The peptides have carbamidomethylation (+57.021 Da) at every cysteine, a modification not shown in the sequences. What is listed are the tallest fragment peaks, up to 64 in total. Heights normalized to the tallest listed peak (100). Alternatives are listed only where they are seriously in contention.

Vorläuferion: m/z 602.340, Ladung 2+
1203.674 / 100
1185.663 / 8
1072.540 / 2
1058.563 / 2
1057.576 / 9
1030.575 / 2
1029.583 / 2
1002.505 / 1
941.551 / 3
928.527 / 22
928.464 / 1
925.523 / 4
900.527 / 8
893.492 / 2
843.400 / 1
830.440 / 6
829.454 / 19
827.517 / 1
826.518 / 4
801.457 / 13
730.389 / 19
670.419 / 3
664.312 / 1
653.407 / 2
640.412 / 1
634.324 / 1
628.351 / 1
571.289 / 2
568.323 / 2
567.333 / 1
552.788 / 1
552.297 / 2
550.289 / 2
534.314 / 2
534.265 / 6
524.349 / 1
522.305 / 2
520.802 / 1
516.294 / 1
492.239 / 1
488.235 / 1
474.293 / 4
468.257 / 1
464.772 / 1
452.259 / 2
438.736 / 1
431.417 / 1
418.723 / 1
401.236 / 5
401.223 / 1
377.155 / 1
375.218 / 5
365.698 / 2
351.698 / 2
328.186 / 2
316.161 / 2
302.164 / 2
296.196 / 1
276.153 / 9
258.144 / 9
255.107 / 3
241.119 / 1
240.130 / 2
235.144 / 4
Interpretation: YVDRPVVVEK
Chance of being right: 0.99
Modifications: none | Formula: C55H90N14O16 | Calculated monoisotopic mass: 1202.6659 Da | Share of listed intensity explained: 72% | Bonds covered: 9 of 9 | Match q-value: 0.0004 | Source protein: Articulin (CCNA_00711, A0A0H3C5D9) | Organism: Caulobacter vibrioides | Cleavage: one end was not made by the enzyme | Order not shown by the fragments: none
Assignments:
| m/z | ion |
|---|---|
| 276.153 | y2 +EK |
| 375.218 | y3 +V |
| 474.293 | y4 +V |
| 670.419 | y6 +PV |
| 826.518 | y7 +R |
| 941.551 | y8 +D |
| 520.802 | y9 2+ +V |
| 534.265 | b4 |
| 316.161 | b5 2+ +P |
| 730.389 | b6 +V |
| 365.698 | b6 2+ |
| 829.454 | b7 +V |
| 928.527 | b8 +V |
| 464.772 | b8 2+ |
| 1057.576 | b9 +E |
| 258.144 | y2-H2O |
| 235.144 | a2 |
| 900.527 | a8 |
| 1203.674 | prec |
| 296.196 | int PVV |
| 328.186 | int VVE |
| 468.257 | int VDRP |
| 827.517 | y7 13C |

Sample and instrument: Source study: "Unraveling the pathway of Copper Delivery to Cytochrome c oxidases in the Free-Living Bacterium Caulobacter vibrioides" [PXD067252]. Sample: Caulobacter vibrioides NA1000. Conditions of this sample: strain: NA1000; material: whole cells. Enzymatic digestion was performed using trypsin. Tandem mass spectra were obtained on timsTOF Pro.